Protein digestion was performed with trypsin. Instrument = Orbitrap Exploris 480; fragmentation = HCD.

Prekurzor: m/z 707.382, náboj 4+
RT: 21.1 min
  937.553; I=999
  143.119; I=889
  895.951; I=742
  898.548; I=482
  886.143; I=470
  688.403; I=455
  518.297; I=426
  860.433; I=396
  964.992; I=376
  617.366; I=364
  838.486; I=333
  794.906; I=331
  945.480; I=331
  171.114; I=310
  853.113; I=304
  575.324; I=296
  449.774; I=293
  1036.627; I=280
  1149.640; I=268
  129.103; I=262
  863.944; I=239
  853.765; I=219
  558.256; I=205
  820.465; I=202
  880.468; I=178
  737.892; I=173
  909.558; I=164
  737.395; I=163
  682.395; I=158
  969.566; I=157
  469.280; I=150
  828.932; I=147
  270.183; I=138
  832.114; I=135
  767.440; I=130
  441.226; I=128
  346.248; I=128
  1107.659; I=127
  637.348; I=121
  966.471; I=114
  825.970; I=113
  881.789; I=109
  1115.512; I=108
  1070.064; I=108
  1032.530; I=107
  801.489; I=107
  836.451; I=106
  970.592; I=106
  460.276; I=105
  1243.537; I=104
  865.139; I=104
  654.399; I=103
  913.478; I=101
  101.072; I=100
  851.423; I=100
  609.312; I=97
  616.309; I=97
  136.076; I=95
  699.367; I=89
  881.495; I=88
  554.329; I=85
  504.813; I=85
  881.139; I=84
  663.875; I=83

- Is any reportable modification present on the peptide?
  Affirmative: oxidation on M14.

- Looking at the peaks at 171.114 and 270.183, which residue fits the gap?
  The gap amounts to 99.069; the matching residue is valine (V) at residue mass 99.068.

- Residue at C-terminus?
  Lysine, K.

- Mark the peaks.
  346.248	y(3)
518.297	y(5)
617.366	y(6)
688.403	y(7)
801.489	y(8)
898.548	y(9)
449.774	y(9)++
969.566	y(10)
663.875	y(13)++
737.395	y(14)++
794.906	y(15)++
860.433	y(16)++
895.951	y(17)++
945.480	y(18)++
853.113	y(24)+++
886.143	y(25)+++
171.114	b(2)
270.183	b(3)
654.399	b(6)
838.486	b(8)
937.553	b(9)
469.280	b(9)++
1036.627	b(10)
1107.659	b(11)
554.329	b(11)++
964.992	b(18)++
1070.064	b(20)++
129.103	y(1)-H2O
851.423	y(16)-H2O++
863.944	y(17)-CH4SO++
820.465	b(8)-H2O
460.276	b(9)-H2O++
143.119	a(2)
909.558	a(9)
737.892	y(14)++ isotope

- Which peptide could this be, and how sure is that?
  GIVVREPSVVAMDM[+15.9949]DNKAPLAVGDKAK
Conf.: 98%
Other candidates: nothing close

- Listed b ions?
  b2, b3, b6, b8, b9, b10, b11, b18 and b20.

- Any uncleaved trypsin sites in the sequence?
  3; cleavage was missed after R5, K17 and K25.

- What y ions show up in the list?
  y3, y5, y6, y7, y8, y9, y10, y13, y14, y15, y16, y17, y18, y24 and y25.

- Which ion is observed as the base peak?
  The m/z 937.553 peak is b(9), meaning the first 9 residues (GIVVREPSV), charge 1+.